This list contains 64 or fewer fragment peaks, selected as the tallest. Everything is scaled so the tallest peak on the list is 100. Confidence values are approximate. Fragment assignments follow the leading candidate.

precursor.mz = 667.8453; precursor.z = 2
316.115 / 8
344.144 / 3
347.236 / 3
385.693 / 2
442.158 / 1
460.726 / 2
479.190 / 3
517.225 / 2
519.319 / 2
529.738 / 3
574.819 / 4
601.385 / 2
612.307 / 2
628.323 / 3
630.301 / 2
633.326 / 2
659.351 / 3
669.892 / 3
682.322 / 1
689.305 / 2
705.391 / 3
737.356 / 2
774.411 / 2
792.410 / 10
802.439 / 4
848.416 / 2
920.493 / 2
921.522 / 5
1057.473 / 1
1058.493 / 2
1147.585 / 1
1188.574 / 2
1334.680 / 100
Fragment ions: [(347.236, "y3"), (519.319, "y5"), (705.391, "y7"), (792.410, "y8"), (920.493, "y9"), (574.819, "y11(2+)"), (316.115, "b3"), (630.301, "b6"), (1188.574, "b12"), (774.411, "y8-18"), (612.307, "b6-18"), (1057.473, "b11-18"), (529.738, "b11-17(2+)"), (1334.680, "precursor"), (344.144, "internal DEV")]
Suggested sequence: ADEVKSGETASLK
Confidence: 0.99
Formula: C55H95N15O23
Monoisotopic mass: 1333.6725 Da
Explained intensity: 78%
Bond coverage: 8 of 12
From protein: Aldose 1-epimerase (SAMN05444388_101827, A0A1M5HE80)
Position in protein: 158-170
Species: Flavobacterium johnsoniae

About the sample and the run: The biological source of the sample is Flavobacterium johnsoniae. The sample: medium: CYE medium. Enzyme: trypsin. Data acquired on timsTOF Pro.